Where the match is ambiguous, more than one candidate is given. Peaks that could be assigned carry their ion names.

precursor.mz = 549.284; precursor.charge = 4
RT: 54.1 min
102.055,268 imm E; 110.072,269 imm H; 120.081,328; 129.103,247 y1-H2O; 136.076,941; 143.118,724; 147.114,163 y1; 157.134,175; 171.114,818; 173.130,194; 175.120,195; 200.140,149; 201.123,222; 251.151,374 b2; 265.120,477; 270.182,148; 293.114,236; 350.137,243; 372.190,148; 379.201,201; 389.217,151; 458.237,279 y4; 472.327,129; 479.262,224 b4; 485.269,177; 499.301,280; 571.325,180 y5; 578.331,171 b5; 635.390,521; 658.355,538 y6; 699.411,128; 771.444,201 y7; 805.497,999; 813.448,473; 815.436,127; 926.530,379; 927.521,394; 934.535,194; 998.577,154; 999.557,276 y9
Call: IHIDVNEM(ox)NIDLLSISSHK (90%)
Mods: oxidation on M8
Chemical formula: C94H156N26O32S
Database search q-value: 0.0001
Protein match: Cysteine desulfurase, mitochondrial (NFS1, P25374)
Precursor neutral mass: 2193.107 Da
Stretches of unproven order: I1-H2, I3-D4, N6-I10, D11-L12, S16-H18
Probable co-eluting peptide: YEGIYLIAR (2+), giving y1 (175.12), b2 (293.11), b3 (350.14), y4 (472.33), y5 (635.39), y7 (805.50), y8 (934.54)

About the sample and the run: The sample under study is from Saccharomyces cerevisiae. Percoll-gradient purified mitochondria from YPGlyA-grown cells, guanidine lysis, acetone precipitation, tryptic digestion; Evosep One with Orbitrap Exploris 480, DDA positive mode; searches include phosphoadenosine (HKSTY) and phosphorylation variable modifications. Conditions of this sample: material: mitochondria; genotype: fmp40 deletion; method: Orbitrap Exploris 480, DDA positive mode. The proteins were cleaved with trypsin. Method used for fragmentation: HCD.